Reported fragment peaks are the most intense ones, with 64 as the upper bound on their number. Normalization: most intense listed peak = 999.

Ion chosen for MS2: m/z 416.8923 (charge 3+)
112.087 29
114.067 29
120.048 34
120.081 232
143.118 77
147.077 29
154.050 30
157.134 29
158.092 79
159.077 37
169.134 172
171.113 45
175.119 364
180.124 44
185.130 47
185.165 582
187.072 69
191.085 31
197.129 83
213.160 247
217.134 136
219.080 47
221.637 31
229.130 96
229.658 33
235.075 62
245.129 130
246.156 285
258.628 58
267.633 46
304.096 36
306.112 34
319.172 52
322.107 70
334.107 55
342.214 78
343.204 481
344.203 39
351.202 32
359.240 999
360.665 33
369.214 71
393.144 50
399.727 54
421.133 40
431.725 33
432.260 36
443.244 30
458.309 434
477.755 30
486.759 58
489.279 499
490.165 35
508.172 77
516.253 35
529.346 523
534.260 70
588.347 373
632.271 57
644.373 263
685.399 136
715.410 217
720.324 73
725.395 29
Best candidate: VLSSM(ox)ADAVLAR
Confidence: confident
Could also be: -
Modifications: oxidation on M5
Chemical formula: C52H93N15O18S
Calculated mass: 1247.6544 Da
Cleavages seen: 9 of 11
Marked peaks: immonium R-NH3 (112.087); int(AV-CO) (143.118); int(LA-CO) (157.134); y1-NH3 (158.092); int(AD-CO) (159.077); int(AV) (171.113); y1 (175.119); y3++ (180.124); int(LA) (185.130); a2 (185.165); int(AD) (187.072); int(M(ox)A-CO) (191.085); b2 (213.160); int(M(ox)A) (219.080); y2-NH3 (229.130); y4++ (229.658); int(SM(ox)) (235.075); y2 (246.156); int(SSM(ox)-H2O) (304.096); int(SM(ox)A) (306.112); int(SSM(ox)) (322.107); int(M(ox)AD) (334.107); y3-NH3 (342.214); y3 (359.240); b4-H2O (369.214); int(SSM(ox)A) (393.144); y8-CH4SO++ (399.727); y8++ (431.725); y4 (458.309); b5-H2O (516.253); y5 (529.346); b5 (534.260); y6 (644.373); y7 (715.410); b7 (720.324)

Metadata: In terms of species, the sample is from Homo sapiens. Sample conditions: method: Q Exactive, LC-MS/MS. Enzyme: trypsin. These are HCD spectra.